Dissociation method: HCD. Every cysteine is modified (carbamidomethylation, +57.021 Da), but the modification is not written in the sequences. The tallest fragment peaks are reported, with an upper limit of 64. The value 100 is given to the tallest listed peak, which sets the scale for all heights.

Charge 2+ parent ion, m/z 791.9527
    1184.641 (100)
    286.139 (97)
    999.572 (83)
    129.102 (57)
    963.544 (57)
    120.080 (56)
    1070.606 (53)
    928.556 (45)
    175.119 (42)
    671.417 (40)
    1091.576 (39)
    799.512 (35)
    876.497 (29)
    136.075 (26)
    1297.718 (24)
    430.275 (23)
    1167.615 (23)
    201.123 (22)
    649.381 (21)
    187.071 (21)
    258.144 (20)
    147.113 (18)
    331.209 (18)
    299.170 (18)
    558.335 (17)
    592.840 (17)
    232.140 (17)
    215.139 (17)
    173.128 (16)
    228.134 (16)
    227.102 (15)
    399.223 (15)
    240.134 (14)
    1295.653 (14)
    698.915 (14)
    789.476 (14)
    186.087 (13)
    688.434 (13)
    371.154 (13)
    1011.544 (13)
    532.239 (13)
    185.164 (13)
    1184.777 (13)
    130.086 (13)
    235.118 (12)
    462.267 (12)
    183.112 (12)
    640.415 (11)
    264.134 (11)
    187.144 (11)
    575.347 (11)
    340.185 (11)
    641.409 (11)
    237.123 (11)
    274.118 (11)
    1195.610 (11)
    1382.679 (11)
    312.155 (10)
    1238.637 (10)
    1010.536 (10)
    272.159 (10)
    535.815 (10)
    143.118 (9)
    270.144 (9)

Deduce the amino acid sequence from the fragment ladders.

Charge 2+ and m/z 791.9527 put the neutral mass of the precursor at 1581.891 Da.

The y series goes from the C-terminus, and its starting value is water plus a proton (19.018):
y1 175.119: +156.101 = R
y2 232.140: +57.021 = G
y3 331.209: +99.069 = V
y4 430.275: +99.066 = V
y5 558.335: +128.060 = Q
y6 671.417: +113.082 = L/I
y7 799.512: +128.095 = K
y8 928.556: +129.044 = E
Going from the last y ion to the whole peptide (MH+): 654.34 = residues not identified by this step

b series | from N-terminus | start H+ (1.007):
b ion 187.071: +186.064 = a gap that fits W, or A + D, or E + G (order open)
b ion 286.139: +99.068 = V
b ion 399.223: +113.084 = L/I

Joining the ladders at b 399.223 and y 928.556: 256.13 = tentatively Q + Q

Result: {186.064}VL{256.13}EKLQVVGR, incomplete where a mass is shown. Each L may be isoleucine.

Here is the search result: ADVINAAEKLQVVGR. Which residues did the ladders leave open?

The gap of 186.064 is AD, calculated 186.064.
The gap of 256.13 is NAA, calculated 256.117.
Whole peptide: calculated 1581.884 Da, measured 1581.891.

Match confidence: 0.99
Annotation: b3 286.14, y8 928.56, y1 175.12, y6 671.42, y7 799.51, y4 430.28, y12 2+ 649.38, b2 187.07, a3 258.14, y3 331.21, internal-INA 299.17, y5 558.34, y11 2+ 592.84, y2 232.14, b4 399.22, y13 2+ 698.92, y10 2+ 535.82